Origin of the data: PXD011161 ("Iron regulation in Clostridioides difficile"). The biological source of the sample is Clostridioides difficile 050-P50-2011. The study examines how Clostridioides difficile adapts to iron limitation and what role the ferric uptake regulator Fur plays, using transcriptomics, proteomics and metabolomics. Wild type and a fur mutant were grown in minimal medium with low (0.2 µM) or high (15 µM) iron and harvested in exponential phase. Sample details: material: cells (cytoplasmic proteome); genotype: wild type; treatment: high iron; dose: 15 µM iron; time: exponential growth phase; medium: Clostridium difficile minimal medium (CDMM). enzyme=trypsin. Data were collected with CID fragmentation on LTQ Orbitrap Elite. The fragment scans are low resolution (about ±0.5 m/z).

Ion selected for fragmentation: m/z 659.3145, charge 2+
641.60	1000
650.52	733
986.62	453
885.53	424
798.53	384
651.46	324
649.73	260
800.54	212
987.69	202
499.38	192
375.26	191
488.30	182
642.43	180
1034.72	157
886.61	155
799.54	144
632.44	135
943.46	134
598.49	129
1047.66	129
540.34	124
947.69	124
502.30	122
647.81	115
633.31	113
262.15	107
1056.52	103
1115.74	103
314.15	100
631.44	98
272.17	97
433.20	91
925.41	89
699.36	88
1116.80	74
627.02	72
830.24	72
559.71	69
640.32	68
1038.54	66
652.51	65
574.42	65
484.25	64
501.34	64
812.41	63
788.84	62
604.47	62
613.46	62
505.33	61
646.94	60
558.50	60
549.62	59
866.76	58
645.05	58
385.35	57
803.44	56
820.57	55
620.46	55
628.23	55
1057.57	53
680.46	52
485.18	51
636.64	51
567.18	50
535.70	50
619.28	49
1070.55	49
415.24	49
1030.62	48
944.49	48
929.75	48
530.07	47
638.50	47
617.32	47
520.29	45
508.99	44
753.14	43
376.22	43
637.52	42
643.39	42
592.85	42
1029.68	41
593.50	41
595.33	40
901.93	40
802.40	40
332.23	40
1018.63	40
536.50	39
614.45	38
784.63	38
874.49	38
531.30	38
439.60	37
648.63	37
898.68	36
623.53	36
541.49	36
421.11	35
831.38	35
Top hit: DSETSFYIIDK, probability 0.99
Share of listed intensity explained: 44%
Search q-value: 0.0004
Neutral mass: 1316.614 Da
Order not fixed by the main ion series: D1-S2, D10-K11
Labelled peaks: 262.15: y2, 314.15: b3-H2O, 332.23: b3, 375.26: y3, 376.22: y3+i, 415.24: b4-H2O, 433.20: b4, 488.30: y4, 502.30: b5-H2O, 520.29: b5, 650.52: prec-H2O²⁺, 651.46: y5, 652.51: y5+i, 798.53: y6, 799.54: y6+i, 802.40: a7, 812.41: b7-H2O, 885.53: y7, 886.61: y7+i, 925.41: b8-H2O, 943.46: b8, 944.49: b8+i, 986.62: y8, 987.69: y8+i, 1038.54: b9-H2O, 1056.52: b9, 1057.57: b9+i, 1115.74: y9, 1116.80: y9+i